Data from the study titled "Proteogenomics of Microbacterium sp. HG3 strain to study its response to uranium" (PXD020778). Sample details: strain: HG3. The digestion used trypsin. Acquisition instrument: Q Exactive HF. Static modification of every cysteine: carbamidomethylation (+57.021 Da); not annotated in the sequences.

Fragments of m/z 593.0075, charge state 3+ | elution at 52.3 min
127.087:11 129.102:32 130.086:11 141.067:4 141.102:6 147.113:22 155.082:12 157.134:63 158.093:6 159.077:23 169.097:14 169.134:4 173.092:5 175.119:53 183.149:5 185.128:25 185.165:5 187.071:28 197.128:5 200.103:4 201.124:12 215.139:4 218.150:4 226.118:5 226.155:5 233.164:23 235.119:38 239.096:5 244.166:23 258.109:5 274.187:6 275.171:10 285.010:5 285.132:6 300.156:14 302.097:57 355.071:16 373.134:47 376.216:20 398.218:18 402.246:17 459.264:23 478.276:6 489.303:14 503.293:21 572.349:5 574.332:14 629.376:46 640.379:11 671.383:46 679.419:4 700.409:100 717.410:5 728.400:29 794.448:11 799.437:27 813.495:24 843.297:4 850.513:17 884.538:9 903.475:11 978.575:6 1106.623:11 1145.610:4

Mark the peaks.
{"a(2)": 157.13, "y(1)-NH3": 158.09, "y(1)": 175.12, "b(2)": 185.13, "internal-AGP": 226.12, "y(2)": 274.19, "b(3)": 300.16, "y(4)": 402.25, "y(5)": 503.29, "y(6)": 574.33, "b(6)": 640.38, "y(7)": 671.38, "y(8)": 728.40, "y(9)": 799.44, "b(8)": 850.51, "b(9)": 978.58, "b(11)": 1106.62}

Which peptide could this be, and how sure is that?
1. ALDLRAPLQAGPATGAVR | 99%
Probably co-isolated: LFHPHELDADLLTGAK, charge 3, m/z 592.98; its peaks: y(1) 147.11, y(2) 218.15, y(3) 275.17, y(4) 376.22, b(3) 398.22, y(5) 489.30, y(7) 717.41, y(9) 903.48, y(11) 1145.61